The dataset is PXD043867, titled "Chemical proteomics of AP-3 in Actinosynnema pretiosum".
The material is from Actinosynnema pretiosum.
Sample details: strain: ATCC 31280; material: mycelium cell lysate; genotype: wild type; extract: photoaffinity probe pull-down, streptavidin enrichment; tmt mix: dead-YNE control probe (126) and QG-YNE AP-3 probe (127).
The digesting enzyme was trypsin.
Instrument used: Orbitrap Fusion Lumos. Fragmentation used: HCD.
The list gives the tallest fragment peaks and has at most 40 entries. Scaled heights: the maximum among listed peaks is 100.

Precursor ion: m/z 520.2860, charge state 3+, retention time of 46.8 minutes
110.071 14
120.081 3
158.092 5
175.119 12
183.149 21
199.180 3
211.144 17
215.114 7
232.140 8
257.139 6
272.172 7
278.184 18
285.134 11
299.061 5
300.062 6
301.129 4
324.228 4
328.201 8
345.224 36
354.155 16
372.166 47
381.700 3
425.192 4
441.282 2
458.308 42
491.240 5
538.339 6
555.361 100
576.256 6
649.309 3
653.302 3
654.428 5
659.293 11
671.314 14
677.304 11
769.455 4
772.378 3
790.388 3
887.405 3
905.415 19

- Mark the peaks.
  175.119 [y1], 232.140 [y2], 345.224 [y3], 458.308 [y4], 555.361 [y5], 278.184 [y5 2+], 654.428 [y6], 769.455 [y7], 372.166 [b3], 576.256 [b5], 677.304 [b6], 790.388 [b7], 905.415 [b8], 158.092 [y1-NH3], 215.114 [y2-NH3], 328.201 [y3-NH3], 441.282 [y4-NH3], 538.339 [y5-NH3], 354.155 [b3-H2O], 659.293 [b6-H2O], 772.378 [b7-H2O], 887.405 [b8-H2O], 649.309 [a6], 183.149 [int PL-CO], 211.144 [int PL], 257.139 [int HF-CO], 285.134 [int HF], 301.129 [int YH], 324.228 [int PLL], 110.071 [imm. H], 120.081 [imm. F]

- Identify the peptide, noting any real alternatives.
  AYHFGTLDVPLLGR (very high, 99%)

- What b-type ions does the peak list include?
  b3, b5, b6, b7 and b8.

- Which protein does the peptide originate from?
  EF-hand domain-containing protein (KCV87_01120, A0AA45L7K1), residues 165 to 178.

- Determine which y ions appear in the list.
  y1, y2, y3, y4, y5, y6 and y7.